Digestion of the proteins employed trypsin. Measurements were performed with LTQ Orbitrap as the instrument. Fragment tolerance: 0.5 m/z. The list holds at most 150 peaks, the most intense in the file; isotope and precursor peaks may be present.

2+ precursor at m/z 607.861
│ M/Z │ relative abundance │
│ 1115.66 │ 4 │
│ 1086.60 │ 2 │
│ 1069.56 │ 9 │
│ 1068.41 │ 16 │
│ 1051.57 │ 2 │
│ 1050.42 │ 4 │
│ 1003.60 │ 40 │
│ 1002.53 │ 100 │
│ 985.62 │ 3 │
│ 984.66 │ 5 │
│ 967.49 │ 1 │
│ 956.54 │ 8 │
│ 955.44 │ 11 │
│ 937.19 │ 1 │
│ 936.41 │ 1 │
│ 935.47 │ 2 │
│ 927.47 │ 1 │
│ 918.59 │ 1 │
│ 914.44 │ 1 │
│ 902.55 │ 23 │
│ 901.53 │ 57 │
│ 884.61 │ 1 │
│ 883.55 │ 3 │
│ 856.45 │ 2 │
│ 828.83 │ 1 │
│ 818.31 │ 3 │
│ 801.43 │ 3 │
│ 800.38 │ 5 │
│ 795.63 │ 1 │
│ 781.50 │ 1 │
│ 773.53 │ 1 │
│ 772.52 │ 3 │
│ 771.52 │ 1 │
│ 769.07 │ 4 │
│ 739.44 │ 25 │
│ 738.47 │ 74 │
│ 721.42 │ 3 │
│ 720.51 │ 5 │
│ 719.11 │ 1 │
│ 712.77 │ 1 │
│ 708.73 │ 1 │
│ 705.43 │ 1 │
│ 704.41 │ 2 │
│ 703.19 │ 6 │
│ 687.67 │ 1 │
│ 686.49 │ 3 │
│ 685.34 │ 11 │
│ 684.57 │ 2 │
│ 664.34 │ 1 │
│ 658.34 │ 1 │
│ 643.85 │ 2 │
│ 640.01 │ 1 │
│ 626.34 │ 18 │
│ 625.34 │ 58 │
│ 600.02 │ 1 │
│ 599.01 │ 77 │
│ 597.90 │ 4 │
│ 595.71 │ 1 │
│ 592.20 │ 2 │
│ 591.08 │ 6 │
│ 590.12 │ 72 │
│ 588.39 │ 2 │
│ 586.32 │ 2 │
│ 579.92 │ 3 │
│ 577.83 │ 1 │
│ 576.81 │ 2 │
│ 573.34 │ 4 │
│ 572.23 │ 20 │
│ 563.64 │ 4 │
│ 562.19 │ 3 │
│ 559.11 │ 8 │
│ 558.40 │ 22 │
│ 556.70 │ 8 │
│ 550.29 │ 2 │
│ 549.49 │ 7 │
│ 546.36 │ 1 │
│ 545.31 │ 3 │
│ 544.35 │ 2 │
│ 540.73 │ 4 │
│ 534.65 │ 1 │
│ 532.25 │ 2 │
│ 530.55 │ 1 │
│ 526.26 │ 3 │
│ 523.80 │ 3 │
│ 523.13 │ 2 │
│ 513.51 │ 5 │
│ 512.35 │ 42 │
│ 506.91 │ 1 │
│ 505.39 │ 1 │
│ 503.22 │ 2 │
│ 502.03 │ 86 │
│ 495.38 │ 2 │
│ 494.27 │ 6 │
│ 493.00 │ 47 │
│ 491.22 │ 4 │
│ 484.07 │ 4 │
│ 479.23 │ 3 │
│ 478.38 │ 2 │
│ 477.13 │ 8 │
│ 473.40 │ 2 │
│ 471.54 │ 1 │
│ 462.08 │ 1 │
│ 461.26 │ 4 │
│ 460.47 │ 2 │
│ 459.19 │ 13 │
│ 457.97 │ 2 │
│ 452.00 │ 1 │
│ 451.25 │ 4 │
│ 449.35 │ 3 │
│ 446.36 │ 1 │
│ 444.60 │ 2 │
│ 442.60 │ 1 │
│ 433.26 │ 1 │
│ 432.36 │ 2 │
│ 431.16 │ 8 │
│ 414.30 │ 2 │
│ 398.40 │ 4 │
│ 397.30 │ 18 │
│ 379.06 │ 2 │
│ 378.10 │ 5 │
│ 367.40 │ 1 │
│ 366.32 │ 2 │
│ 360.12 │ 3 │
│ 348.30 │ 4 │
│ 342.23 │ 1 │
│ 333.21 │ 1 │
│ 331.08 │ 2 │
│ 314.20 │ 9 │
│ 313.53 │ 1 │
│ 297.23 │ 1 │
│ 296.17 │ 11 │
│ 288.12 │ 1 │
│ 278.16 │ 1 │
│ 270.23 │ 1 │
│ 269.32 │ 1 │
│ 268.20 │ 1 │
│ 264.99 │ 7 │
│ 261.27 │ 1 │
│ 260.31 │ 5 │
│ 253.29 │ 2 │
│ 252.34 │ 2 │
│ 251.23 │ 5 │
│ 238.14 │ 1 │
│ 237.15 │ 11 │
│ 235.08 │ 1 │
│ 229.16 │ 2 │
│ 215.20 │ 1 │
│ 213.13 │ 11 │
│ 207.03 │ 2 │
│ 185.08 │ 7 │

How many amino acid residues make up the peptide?
A total of 10 residues.

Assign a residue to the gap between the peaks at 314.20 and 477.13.
The spacing comes out at 162.93. That corresponds to tyrosine (Y), residue mass 163.06.

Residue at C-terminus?
Lysine (K)

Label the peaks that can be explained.
185.08 = a2 | 213.13 = b2 | 260.31 = y2 | 296.17 = b3-H2O | 314.20 = b3 | 397.30 = y3 | 398.40 = y3 M+1 | 449.35 = a4 | 451.25 = y7 2+ | 459.19 = b4-H2O | 477.13 = b4 | 494.27 = y4-H2O | 495.38 = y4-H2O M+1 | 502.03 = y8 2+ | 512.35 = y4 | 513.51 = y4 M+1 | 558.40 = y9 2+ | 572.23 = b5-H2O | 573.34 = b5-H2O M+1 | 599.01 = prec-H2O 2+ | 625.34 = y5 | 626.34 = y5 M+1 | 685.34 = b6-H2O | 686.49 = b6-H2O M+1 | 720.51 = y6-H2O | 738.47 = y6 | 739.44 = y6 M+1 | 800.38 = b7-H2O | 883.55 = y7-H2O | 884.61 = y7-H2O M+1 | 901.53 = y7 | 902.55 = y7 M+1 | 955.44 = b8 | 956.54 = b8 M+1 | 1002.53 = y8 | 1003.60 = y8 M+1 | 1115.66 = y9

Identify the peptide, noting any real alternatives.
VLTYLIDHLK
ID confidence: secure
Next best: none found

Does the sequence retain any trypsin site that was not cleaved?
No site was missed.

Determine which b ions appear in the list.
b2, b3, b4 and b8.

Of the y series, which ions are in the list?
y2, y3, y4, y5, y6, y7, y8 and y9.

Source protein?
HECT-type E3 ubiquitin transferase (OsJ_35924, B9GCX0), residues 1604 to 1613.